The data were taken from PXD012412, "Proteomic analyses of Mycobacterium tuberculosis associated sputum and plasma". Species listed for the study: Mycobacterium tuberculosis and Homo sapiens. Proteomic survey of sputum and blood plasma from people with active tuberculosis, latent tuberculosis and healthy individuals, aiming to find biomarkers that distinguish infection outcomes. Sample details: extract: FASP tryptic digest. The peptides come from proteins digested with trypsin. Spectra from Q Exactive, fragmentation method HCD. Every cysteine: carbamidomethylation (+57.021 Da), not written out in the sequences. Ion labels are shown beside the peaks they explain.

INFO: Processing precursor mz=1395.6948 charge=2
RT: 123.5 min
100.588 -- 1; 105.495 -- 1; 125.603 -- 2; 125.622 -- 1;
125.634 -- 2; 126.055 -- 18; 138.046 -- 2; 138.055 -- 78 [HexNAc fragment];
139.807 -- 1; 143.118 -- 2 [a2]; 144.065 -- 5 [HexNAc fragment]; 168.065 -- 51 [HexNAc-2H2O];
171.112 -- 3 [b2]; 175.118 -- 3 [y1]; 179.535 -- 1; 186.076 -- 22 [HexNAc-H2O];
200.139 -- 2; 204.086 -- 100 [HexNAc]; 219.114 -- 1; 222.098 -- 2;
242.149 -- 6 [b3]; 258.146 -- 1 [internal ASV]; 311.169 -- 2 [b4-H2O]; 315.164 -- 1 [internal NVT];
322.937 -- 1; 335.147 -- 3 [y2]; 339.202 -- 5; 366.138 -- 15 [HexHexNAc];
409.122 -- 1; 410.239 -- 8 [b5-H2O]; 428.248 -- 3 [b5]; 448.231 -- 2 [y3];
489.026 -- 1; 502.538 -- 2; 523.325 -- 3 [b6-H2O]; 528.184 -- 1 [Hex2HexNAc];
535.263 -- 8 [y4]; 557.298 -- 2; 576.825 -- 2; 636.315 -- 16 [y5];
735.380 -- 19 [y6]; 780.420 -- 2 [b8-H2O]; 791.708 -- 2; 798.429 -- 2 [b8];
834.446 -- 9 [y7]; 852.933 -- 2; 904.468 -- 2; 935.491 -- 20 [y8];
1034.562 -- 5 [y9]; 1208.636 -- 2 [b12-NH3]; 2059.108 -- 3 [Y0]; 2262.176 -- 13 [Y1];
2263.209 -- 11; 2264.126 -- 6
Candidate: GIASVLQELN(+730.26)VTVVTSLCR isolated at M+1
Assignment confidence: good, 90%
Monoisotopic mass: 2788.3787 Da; Intensity explained: 85%; Bonds covered: 13 of 18; Source protein: Neutrophil elastase (ELANE, P08246); Location: 164-182; Protein's organism: Homo sapiens